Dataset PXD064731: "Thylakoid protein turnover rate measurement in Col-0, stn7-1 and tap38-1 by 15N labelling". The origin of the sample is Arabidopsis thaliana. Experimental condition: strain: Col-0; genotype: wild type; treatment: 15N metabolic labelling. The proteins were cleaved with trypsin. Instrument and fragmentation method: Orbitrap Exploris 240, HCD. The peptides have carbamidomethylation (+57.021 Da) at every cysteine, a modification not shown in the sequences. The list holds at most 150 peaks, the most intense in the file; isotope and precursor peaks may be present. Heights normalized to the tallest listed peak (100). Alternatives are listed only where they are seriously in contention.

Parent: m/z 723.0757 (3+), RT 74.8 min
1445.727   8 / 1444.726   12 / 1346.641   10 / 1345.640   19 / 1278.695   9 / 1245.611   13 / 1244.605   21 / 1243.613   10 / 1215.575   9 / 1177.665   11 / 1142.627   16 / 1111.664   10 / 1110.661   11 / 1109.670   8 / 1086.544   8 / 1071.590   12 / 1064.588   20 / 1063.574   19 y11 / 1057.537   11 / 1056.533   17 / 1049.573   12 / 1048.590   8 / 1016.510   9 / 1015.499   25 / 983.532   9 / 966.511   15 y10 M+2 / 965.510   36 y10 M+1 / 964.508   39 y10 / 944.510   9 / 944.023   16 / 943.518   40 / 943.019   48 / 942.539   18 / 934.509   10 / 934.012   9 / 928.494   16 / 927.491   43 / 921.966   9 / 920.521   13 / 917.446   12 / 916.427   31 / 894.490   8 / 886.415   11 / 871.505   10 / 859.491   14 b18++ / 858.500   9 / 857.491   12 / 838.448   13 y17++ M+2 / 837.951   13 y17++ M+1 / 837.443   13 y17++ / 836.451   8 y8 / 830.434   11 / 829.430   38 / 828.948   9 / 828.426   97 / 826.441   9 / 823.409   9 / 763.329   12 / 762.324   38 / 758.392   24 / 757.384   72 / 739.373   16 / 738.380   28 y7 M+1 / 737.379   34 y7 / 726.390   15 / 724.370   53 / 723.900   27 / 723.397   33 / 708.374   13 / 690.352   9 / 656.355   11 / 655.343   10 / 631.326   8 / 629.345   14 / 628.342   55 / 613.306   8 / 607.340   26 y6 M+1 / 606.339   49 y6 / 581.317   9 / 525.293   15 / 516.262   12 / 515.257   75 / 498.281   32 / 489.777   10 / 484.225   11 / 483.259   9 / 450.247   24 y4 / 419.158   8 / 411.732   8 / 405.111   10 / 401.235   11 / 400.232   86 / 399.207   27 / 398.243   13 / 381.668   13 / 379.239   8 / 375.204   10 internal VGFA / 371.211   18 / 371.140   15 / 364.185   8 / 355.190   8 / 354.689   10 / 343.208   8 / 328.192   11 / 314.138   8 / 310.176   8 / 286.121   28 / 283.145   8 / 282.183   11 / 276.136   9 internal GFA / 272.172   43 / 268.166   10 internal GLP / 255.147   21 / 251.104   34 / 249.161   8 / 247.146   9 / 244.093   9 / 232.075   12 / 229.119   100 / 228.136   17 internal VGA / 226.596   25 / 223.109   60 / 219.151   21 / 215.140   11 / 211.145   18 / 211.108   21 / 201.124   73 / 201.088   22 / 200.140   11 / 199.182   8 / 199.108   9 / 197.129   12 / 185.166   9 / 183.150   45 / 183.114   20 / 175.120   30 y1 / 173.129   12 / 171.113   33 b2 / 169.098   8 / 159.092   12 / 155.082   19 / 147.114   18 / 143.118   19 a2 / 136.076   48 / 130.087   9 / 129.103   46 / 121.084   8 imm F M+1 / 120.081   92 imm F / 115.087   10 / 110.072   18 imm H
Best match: LGLPISATHTLVGAVMGVGFAR, 0.90
Chemical formula: C98H163N27O26S; Monoisotopic mass: 2166.1983 Da; Mass error: +3.2 ppm; Intensity explained: 19%; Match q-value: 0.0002
Likely co-fragmented peptide: EVVPGMIVTGMEVAEIDGAPR (3+), giving b2 229.119, y2 272.172, y3 343.208, y4 400.232, y5 515.257, b6 613.306, y6 628.342, b7 726.390, y7 757.384, y8 828.426, y9 927.491, b10 983.532, y10 1056.533, b12 1243.613, y12 1244.605, y13 1345.640